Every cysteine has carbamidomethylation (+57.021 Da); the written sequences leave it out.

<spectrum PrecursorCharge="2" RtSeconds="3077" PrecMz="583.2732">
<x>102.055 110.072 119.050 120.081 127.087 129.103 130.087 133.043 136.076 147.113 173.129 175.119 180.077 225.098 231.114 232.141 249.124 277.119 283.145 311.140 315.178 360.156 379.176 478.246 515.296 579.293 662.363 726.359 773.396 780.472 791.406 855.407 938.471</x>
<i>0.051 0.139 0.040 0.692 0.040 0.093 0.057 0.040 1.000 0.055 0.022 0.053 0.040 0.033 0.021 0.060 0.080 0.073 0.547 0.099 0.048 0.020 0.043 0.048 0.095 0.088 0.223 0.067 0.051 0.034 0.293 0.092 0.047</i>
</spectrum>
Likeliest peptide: YFEFTVM(ox)GR
Reliability: 0.99
Mods: oxidation on M7
Calculated monoisotopic mass: 1164.5274 Da
Precursor mass error: +3.8 ppm
Intensity explained: 85%
Bond coverage: 7 of 8
Source protein: Thrombospondin-4 (THBS4, F7E0P3)
Taxon: Equus caballus
Precursor neutral mass: 1164.532 Da
Residues whose order the peaks leave open: Y1-F2
Peak annotations:
- immonium Y, 136.08
- immonium F, 120.08
- a2, 283.15
- y7-CH4SO, 791.41
- y6-CH4SO, 662.36
- b2, 311.14
- y5-CH4SO, 515.30
- y7, 855.41
- y5, 579.29
- int(FT), 249.12
- int(FE), 277.12
- y6, 726.36
- y2, 232.14
- y1, 175.12
- immonium E, 102.06
- y4, 478.25
- y3-CH4SO, 315.18
- y8-CH4SO, 938.47
- y3, 379.18
- y4-NH3^2, 231.11

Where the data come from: The sample comes from Equus caballus. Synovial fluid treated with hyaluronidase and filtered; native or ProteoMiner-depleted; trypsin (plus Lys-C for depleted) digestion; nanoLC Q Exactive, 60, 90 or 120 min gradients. Sample details: material: synovial fluid; extract: ProteoMiner depleted. enzyme=trypsin. Tandem mass spectra were obtained on Q Exactive.